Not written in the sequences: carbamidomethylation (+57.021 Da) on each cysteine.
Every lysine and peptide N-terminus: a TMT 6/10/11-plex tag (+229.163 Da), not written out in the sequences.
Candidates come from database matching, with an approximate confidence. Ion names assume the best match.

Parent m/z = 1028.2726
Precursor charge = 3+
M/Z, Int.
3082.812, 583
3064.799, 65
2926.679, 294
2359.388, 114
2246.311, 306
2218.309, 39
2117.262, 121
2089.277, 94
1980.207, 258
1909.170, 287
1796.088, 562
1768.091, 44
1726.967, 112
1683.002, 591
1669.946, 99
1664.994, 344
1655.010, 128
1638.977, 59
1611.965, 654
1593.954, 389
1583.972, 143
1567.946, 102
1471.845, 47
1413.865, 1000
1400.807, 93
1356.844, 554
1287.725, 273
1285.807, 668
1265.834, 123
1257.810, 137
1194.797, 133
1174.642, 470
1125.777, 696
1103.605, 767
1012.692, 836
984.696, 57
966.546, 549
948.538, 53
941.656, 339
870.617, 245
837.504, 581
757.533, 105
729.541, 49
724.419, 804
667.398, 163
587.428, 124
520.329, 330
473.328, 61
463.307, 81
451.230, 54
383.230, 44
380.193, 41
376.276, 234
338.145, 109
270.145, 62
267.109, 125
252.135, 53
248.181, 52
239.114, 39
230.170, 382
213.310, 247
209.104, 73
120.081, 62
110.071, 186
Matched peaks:
376.276 → y1 +K
463.307 → y2 +S
520.329 → y3 +G
667.398 → y4 +F
724.419 → y5 +G
837.504 → y6 +I
966.546 → y7 +E
1103.605 → y8 +H
1174.642 → y9 +A
1287.725 → y10 +L
1400.807 → y11 +L
1471.845 → y12 +A
1669.946 → y14 +PT
1726.967 → y15 +G
587.428 → b1 +K
757.533 → b3 +GL
870.617 → b4 +I
941.656 → b5 +A
1012.692 → b6 +A
1125.777 → b7 +I
1285.807 → b8 +C
1356.844 → b9 +A
1413.865 → b10 +G
1611.965 → b12 +PT
1683.002 → b13 +A
1796.088 → b14 +L
1909.170 → b15 +L
1980.207 → b16 +A
2117.262 → b17 +H
2246.311 → b18 +E
2359.388 → b19 +I
948.538 → y7-H2O
1593.954 → b12-H2O
1664.994 → b13-H2O
729.541 → a3
984.696 → a6
1257.810 → a8
1583.972 → a12
1655.010 → a13
1768.091 → a14
2089.277 → a17
2218.309 → a18
3082.812 → prec
209.104 → internal AH
239.114 → internal HE-CO
252.135 → internal PTA-H2O
267.109 → internal HE
270.145 → internal PTA
338.145 → internal AHE
380.193 → internal HEI
383.230 → internal PTAL
451.230 → internal LAHE
110.071 → imm H
120.081 → imm F
230.170 → cleaved tag
Candidate peptides: {"KGLIAAICAGPTALLAHEIGFGSK": "99%"}
Calculated monoisotopic mass: 3081.7981 Da
Error: -0.7 ppm
Intensity explained: 93%
Protein: Parkinson disease protein 7 (PARK7, Q99497)
Position in protein: 99-122
Protein's organism: Homo sapiens
Neutral mass: 3081.796 Da

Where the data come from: The biological source of the sample is Homo sapiens. Recorded for this sample: material: esophageal biopsy; multiplexed: Barrett's esophagus, paired adjacent normal and non-Barrett's control biopsies. Proteolysis was carried out with trypsin. The instrument was Q Exactive HF-X. Where isotope peaks gave a fragment's charge, it was converted to its singly charged m/z.